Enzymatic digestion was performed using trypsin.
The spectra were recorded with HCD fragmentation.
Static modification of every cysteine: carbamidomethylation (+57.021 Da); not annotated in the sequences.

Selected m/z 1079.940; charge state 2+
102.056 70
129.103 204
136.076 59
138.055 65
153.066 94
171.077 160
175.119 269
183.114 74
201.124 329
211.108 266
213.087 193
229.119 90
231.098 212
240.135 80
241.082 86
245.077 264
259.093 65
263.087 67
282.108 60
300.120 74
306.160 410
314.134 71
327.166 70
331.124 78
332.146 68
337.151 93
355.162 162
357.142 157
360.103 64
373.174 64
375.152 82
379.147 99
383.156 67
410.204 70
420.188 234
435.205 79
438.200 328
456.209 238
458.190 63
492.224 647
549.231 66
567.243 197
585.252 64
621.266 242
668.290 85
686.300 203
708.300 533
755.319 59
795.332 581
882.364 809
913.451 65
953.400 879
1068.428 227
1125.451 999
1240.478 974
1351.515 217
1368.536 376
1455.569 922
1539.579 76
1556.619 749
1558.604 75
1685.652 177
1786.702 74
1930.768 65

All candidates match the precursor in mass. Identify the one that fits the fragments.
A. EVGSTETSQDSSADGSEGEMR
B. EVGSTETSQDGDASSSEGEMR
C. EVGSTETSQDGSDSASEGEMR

The answer is B, EVGSTETSQDGDASSSEGEMR. Series b and y, matched ions: 16 for A, 20 for B and 17 for C.

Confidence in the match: 99%
Peaks accounted for: 102.056 = a(1), 175.119 = y(1), 201.124 = a(2), 211.108 = b(2)-H2O, 213.087 = TE-H2O internal, 229.119 = b(2), 231.098 = TE internal, 306.160 = y(2), 314.134 = TET-H2O internal, 331.124 = SQD internal, 332.146 = TET internal, 355.162 = b(4)-H2O, 373.174 = b(4), 375.152 = GSTE internal, 435.205 = y(3), 456.209 = b(5)-H2O, 492.224 = y(4), 585.252 = b(6)-H2O, 621.266 = y(5), 686.300 = b(7)-H2O, 708.300 = y(6), 795.332 = y(7), 882.364 = y(8), 953.400 = y(9), 1068.428 = y(10), 1125.451 = y(11), 1240.478 = y(12), 1351.515 = y(13)-NH3, 1368.536 = y(13), 1455.569 = y(14), 1539.579 = y(15)-NH3, 1556.619 = y(15), 1685.652 = y(16), 1786.702 = y(17), 1930.768 = y(19)